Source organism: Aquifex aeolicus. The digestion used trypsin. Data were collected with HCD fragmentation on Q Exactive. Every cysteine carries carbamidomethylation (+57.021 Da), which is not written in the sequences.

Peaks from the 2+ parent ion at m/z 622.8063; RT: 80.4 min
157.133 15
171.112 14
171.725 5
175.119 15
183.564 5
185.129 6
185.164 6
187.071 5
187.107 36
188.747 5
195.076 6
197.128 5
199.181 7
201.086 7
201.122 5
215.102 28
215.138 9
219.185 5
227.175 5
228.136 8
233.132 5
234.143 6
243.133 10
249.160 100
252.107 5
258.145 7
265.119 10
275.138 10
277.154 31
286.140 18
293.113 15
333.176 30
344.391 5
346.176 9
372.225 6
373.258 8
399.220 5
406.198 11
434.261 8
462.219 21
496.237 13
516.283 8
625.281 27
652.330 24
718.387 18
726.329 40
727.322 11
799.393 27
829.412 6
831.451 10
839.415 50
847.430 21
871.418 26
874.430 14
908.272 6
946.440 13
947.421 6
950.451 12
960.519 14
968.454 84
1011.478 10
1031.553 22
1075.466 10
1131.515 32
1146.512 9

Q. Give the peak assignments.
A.
333.18	y3
462.22	y4
625.28	y5
726.33	y6
839.42	y7
968.45	y8
1131.52	y9
277.15	b2
406.20	b3
258.15	y2-H2O
950.45	y8-H2O
249.16	a2
187.07	int EG
197.13	int LT-H2O
215.14	int LT
243.13	int EL
265.12	int TY
293.11	int YE

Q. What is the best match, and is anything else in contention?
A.
* LYELTYEGEK	99%
Another precursor seems to contribute: DVAIEFHSLSK (2+), giving b2 215.10, y2 234.14, b3 286.14, b4 399.22, y4 434.26, y6 718.39, y7 847.43, y8 960.52, y9 1031.55